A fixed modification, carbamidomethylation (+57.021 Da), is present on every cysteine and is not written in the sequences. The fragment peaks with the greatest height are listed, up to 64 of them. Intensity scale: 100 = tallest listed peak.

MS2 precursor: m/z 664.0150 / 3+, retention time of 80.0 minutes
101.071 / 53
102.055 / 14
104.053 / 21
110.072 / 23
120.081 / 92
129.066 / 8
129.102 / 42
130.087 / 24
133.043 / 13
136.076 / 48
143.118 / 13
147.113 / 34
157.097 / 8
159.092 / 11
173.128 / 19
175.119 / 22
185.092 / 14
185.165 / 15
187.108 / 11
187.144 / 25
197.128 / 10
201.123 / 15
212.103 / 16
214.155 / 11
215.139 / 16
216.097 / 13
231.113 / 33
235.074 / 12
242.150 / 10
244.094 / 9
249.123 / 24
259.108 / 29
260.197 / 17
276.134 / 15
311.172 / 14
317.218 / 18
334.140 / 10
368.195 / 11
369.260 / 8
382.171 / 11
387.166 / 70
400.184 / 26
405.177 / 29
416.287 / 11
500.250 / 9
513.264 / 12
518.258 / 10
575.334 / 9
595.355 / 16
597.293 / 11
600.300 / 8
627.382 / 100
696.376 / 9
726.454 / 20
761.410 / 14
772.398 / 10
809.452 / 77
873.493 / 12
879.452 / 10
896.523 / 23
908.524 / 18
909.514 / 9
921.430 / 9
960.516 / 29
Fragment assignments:
147.113  y1
260.197  y2
317.218  y3
416.287  y4
627.382  y6
726.454  y7
873.493  y8
960.516  y9
405.177  b3
518.258  b4
129.102  y1-H2O
130.087  y1-NH3
896.523  y9-CH4SO
259.108  b2-H2O
387.166  b3-H2O
500.250  b4-H2O
102.055  a1
249.123  a2
157.097  internal-VG
173.128  internal-IS-CO
185.092  internal-PS
197.128  internal-VP
201.123  internal-IS
212.103  internal-PN
214.155  internal-QL-CO
216.097  internal-SQ
235.074  internal-SM[+15.9949]
242.150  internal-QL
276.134  internal-FQ
311.172  internal-VPN
334.140  internal-SM[+15.9949]V
368.195  internal-PNVG
400.184  internal-PSSQ
513.264  internal-PSSQI
600.300  internal-PSSQIS
101.071  immonium Q
104.053  immonium M
120.081  immonium F
Sequence: EFQLPSSQISM[+15.9949]VPNVGLK
Assignment confidence: 0.99
Mods: oxidation on M11; Error: -0.5 ppm; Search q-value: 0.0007; Protein's organism: Homo sapiens; Neutral mass: 1989.023 Da

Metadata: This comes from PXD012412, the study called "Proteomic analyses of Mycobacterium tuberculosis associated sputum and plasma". Species listed for the study: Mycobacterium tuberculosis and Homo sapiens. Proteins were digested with trypsin. Instrument = Q Exactive; fragmentation = HCD.